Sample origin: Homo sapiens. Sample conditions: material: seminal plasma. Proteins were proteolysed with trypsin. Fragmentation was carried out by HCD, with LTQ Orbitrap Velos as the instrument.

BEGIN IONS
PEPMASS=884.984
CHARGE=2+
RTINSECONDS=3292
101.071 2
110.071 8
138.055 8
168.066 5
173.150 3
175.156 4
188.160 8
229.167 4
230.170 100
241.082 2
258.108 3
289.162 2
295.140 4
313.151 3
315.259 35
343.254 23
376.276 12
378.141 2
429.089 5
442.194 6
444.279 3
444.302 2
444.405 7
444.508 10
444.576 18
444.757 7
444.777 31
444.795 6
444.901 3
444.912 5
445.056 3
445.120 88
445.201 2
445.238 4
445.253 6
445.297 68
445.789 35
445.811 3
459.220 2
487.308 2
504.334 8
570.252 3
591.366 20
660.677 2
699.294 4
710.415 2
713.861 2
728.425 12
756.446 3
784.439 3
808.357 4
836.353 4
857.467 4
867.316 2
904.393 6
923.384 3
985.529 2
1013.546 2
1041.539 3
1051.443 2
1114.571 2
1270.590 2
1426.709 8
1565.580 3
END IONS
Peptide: [TMT6plex]-IPSQEQEHSQK[TMT6plex]
Confidence: confident, 99%
Formula: C70[13C]8H127N19[15N]2O25; Monoisotopic mass: 1767.9521 Da; Explained intensity: 42%; Backbone bonds with an ion: 8 of 10; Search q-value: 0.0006; From protein: Semenogelin-1 (SEMG1, P04279); Location: 332-342; Order taken from the database: P2-Q4
Assigned peaks:
101.071 imm(Q)
110.071 imm(H)
230.170 tag ion
295.140 internal PSQ-H2O
313.151 internal PSQ
315.259 a1
343.254 b1
376.276 y1
442.194 internal PSQE
487.308 y2-NH3
504.334 y2
570.252 internal PSQEQ
591.366 y3
699.294 internal PSQEQE
710.415 y4-H2O
713.861 y10++
728.425 y4
756.446 a5
784.439 b5
857.467 y5
985.529 y6
1013.546 a7
1041.539 b7
1114.571 y7
1426.709 y10